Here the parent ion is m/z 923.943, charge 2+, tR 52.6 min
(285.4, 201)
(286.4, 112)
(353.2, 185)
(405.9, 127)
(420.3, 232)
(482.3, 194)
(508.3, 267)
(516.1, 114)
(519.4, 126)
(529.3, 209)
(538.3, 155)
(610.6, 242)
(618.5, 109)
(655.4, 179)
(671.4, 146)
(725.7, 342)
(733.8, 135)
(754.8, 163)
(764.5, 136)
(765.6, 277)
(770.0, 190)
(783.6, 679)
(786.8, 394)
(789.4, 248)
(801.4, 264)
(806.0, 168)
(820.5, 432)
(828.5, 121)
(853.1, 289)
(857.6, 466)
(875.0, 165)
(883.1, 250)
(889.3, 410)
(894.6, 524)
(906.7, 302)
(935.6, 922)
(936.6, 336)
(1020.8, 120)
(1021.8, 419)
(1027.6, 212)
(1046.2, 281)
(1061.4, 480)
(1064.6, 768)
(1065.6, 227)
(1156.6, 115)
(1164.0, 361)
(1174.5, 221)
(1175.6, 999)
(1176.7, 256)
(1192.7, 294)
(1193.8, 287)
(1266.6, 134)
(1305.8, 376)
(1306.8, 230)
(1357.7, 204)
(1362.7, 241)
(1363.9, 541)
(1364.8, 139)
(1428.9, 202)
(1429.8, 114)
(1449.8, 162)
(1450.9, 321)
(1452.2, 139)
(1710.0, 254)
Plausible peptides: {"VGQLSGIQEN(deam)GEDVSSAR": "99%"}
Explained intensity: 45%; Bond coverage: 10 of 17; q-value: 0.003; Protein match: Probable translation initiation factor IF-2 (infB, A0A8T5C3N7); Position in protein: 515-532; Organism: Haloferax volcanii; Observed mass: 1845.871 Da; Order taken from the database: V1-Q3, G11-D13, S15-R18
Peak labels: {"420.3": "y4", "519.4": "y5", "820.5": "y8", "935.6": "y9", "1064.6": "y10", "1192.7": "y11", "1305.8": "y12", "1362.7": "y13", "1449.8": "y14", "725.7": "y14^2+", "285.4": "b3", "655.4": "b7", "783.6": "b8", "1027.6": "b10", "1175.6": "y11-NH3", "765.6": "b8-H2O", "894.6": "b9-H2O", "936.6": "y9 isotope", "1065.6": "y10 isotope", "1176.7": "y11-NH3 isotope", "1306.8": "y12 isotope"}

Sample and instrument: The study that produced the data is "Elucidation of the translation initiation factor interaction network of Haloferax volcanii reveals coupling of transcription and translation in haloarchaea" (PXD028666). Organism of origin: Haloferax volcanii. Nickel-chelating Sepharose affinity eluates dialyzed, trypsin digested, C18 desalted; nanoLC on 50 cm C18 column, Orbitrap Velos Pro, data-dependent CID or HCD MS/MS; Proteome Discoverer SEQUEST search. Recorded for this sample: material: cytoplasmic extract, nickel affinity eluate; extract: His6-tag co-affinity isolation, tryptic digest. The sample was digested using trypsin. Instrument: LTQ Orbitrap Velos; fragmentation: CID. MS2 resolution: low (0.5 m/z tolerance).